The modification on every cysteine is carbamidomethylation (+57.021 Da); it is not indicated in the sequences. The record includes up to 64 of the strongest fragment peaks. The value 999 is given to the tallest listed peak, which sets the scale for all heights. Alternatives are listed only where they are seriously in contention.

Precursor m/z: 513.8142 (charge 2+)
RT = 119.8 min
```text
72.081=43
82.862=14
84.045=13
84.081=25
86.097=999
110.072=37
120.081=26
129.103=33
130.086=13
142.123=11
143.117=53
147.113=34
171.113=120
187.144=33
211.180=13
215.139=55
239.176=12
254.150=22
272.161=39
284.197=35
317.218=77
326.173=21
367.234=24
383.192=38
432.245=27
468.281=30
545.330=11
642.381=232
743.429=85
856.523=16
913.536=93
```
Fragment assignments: 147.113 = y1+ | 317.218 = y3+ | 432.245 = y4+ | 545.330 = y5+ | 642.381 = y6+ | 743.429 = y7+ | 913.536 = y9+ | 171.113 = b2+ | 284.197 = b3+ | 129.103 = y1-H2O+ | 130.086 = y1-NH3+ | 367.234 = b4-H2O+ | 143.117 = a2+ | 187.144 = internal-LT-CO | 215.139 = internal-LT | 254.150 = internal-GLT-H2O | 272.161 = internal-GLT | 326.173 = internal-PLD | 383.192 = internal-PLDG | 84.081 = immonium K-NH3 | 86.097 = immonium L/I
What it could be:
- LGLTPLDGLK [firm, 99%]
Calculated mass: 1025.6121 Da | Intensity explained: 91% | From protein: TPD52 like 2 (TPD52L2, A0A674GJN1) | Protein positions: 98-107 | Taxon: Taeniopygia guttata | Order taken from the database: G8-L9

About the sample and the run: Taxonomy: Taeniopygia guttata. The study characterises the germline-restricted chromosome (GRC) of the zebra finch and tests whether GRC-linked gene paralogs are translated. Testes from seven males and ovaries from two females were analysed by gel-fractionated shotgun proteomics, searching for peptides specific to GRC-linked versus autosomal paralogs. Experimental condition: run type: fraction series; extract: RIPA buffer protein extract, SDS-PAGE in-gel tryptic digest. Proteins were proteolysed with trypsin. Instrument = Q Exactive; fragmentation = HCD.